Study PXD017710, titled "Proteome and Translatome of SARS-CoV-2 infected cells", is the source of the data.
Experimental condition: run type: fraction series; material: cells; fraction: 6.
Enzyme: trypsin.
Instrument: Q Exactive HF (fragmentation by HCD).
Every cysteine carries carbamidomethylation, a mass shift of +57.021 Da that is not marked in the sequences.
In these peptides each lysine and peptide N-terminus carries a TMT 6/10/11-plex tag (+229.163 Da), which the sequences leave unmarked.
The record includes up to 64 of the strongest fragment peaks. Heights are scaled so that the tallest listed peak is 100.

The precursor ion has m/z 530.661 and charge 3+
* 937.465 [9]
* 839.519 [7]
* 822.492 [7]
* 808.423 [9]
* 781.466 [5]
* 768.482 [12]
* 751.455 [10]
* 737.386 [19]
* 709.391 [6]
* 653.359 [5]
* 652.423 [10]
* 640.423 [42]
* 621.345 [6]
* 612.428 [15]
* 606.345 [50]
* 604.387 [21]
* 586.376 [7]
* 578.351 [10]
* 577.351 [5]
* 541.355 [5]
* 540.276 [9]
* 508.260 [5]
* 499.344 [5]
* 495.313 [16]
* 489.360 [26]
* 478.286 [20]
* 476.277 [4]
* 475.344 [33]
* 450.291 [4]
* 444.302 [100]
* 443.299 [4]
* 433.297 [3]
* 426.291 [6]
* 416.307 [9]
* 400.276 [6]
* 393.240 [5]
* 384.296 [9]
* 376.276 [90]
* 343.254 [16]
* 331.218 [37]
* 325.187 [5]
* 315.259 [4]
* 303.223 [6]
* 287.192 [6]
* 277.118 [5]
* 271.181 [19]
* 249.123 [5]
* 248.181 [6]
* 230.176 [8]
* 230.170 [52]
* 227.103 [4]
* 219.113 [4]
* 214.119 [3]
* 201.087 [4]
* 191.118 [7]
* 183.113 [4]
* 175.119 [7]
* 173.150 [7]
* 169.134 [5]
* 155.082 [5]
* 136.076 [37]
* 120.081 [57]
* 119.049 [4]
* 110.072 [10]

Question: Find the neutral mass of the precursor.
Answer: The value is 1588.961 Da, the product of (m/z − 1.00728) and 3.

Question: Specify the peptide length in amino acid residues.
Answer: Its length is 10 residues.

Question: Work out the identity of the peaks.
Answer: [(444.302, "b2+"), (376.276, "y1+"), (120.081, "imm(F)"), (230.170, "intact tag"), (640.423, "b4+"), (331.218, "b1+"), (475.344, "y2+"), (604.387, "y3+"), (612.428, "a4+"), (768.482, "b5+"), (751.455, "y4+"), (416.307, "a2+"), (839.519, "b6+"), (586.376, "y3-H2O+"), (191.118, "internal-AF-CO"), (822.492, "y5+"), (303.223, "a1+"), (426.291, "b2-H2O+"), (325.187, "internal-PVQ"), (249.123, "internal-FE-CO"), (277.118, "internal-FE"), (541.355, "b3+"), (219.113, "internal-AF")]

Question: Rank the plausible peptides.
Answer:
1) TIPVQAFEVK: 0.99

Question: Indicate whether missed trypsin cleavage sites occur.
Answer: No missed cleavages.